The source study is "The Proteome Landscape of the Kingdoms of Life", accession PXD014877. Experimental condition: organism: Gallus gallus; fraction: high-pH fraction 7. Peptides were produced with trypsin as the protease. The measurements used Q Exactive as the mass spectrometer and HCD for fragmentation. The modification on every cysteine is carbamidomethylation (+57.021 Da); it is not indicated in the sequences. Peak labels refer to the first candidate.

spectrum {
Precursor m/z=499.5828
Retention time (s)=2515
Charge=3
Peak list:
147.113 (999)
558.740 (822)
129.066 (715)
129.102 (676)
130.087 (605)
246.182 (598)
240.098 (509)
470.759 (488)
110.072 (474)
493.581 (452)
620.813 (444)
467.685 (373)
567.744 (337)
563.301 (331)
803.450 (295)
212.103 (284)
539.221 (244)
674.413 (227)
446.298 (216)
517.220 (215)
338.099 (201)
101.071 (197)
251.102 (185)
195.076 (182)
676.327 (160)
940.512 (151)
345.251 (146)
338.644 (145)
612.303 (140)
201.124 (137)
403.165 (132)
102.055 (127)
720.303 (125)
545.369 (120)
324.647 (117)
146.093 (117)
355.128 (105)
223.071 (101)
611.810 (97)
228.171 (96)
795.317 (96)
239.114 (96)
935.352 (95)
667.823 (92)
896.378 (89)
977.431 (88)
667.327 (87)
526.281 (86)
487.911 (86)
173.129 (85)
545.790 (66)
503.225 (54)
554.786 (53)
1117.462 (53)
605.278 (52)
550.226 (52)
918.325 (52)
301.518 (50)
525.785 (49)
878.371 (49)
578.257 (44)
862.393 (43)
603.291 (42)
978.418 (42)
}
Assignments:
mz,ion
147.113,y1 +K
246.182,y2 +V
345.251,y3 +V
173.129,y3^2
446.298,y4 +T
545.369,y5 +V
674.413,y6 +E
803.450,y7 +E
940.512,y8 +H
470.759,y8^2
563.301,y10^2 +GQ
620.813,y11^2 +D
129.102,y1-H2O
130.087,y1-NH3
228.171,y2-H2O
525.785,y9-H2O^2
526.281,y9-NH3^2
554.786,y10-NH3^2
611.810,y11-H2O^2
612.303,y11-NH3^2
676.327,y12-NH3^2
239.114,b2-H2O
240.098,b2-NH3
355.128,b3-NH3
539.221,b5-H2O
338.644,b6-H2O^2
403.165,b7-H2O^2
935.352,b8-NH3
467.685,b8-H2O^2
517.220,b9-H2O^2
567.744,b10-H2O^2
101.071,a1
493.581,prec-H2O^3
201.124,int VT
102.055,imm E
110.072,imm H
What it could be:
- QQDGQHEEVTVVK | 99%
PTMs: none | Calculated mass: 1495.7267 Da | Error: -0.1 ppm | Explained intensity: 71% | Cleavages seen: 10 of 12 | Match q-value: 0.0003 | From protein: Pinin (PNN, E1C2F2) | Species: Gallus gallus | Order not fixed by the main ion series: G4-Q5